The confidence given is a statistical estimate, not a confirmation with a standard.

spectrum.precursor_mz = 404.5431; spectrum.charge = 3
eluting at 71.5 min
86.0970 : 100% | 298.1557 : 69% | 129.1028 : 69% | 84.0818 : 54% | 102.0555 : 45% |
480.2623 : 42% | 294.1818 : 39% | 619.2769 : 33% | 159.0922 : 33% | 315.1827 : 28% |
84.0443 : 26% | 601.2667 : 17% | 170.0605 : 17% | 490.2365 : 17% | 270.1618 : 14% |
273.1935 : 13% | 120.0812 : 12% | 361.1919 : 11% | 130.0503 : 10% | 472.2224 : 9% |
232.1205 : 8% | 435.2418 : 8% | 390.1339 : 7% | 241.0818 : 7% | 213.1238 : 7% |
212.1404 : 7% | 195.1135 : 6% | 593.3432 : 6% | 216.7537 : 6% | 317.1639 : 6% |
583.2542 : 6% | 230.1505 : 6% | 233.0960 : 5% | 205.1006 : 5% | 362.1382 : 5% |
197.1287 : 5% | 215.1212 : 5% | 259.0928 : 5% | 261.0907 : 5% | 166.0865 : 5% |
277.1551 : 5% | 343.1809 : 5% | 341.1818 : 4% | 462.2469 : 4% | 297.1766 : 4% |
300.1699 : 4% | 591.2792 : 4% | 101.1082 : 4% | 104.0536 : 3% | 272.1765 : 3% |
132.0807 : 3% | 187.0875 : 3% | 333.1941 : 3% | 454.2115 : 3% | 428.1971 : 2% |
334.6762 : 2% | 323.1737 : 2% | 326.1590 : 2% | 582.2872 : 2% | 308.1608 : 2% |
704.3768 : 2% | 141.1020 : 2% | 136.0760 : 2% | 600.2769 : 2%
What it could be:
* KTMEEIWKF, almost certain, 99%
Calculated monoisotopic mass: 1210.6056 Da
Error: +1.5 ppm
Cleavages seen: 7 of 8
Protein: SH3 domain and tetratricopeptide repeat-containing protein 2 (SH3TC2, Q8TF17)
Measured neutral mass: 1210.607 Da
Residues the ladder does not order: K1-T2
Annotated peaks:
| m/z | ion |
|---|---|
| 86.0970 | imm(L/I) |
| 84.0818 | imm(K-NH3) |
| 102.0555 | imm(E) |
| 480.2623 | y3 |
| 294.1818 | y2 |
| 619.2769 | b5 |
| 159.0922 | imm(W) |
| 315.1827 | WK internal |
| 84.0443 | imm(E-H2O) |
| 601.2667 | b5-H2O |
| 490.2365 | b4 |
| 120.0812 | imm(F) |
| 361.1919 | b3 |
| 472.2224 | b4-H2O |
| 232.1205 | y3-NH3 2+ |
| 390.1339 | MEE internal |
| 241.0818 | EE-H2O internal |
| 213.1238 | b2-NH3 |
| 212.1404 | b2-H2O |
| 593.3432 | y4 |
| 230.1505 | b2 |
| 233.0960 | TM internal |
| 205.1006 | TM-CO internal |
| 362.1382 | TME internal |
| 259.0928 | EE internal |
| 261.0907 | ME internal |
| 166.0865 | y1 |
| 277.1551 | y2-NH3 |
| 343.1809 | b3-H2O |
| 297.1766 | y4 2+ |
| 300.1699 | IW internal |
| 591.2792 | a5 |
| 101.1082 | a1 |
| 104.0536 | imm(M) |
| 272.1765 | IW-CO internal |
| 333.1941 | a3 |
| 704.3768 | y5-H2O |

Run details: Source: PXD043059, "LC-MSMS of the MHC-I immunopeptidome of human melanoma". Sample species: Homo sapiens. Experimental condition: extract: MHC class I immunoprecipitated peptides. The peptides were measured without protease digestion. Spectrometer: orbitrap.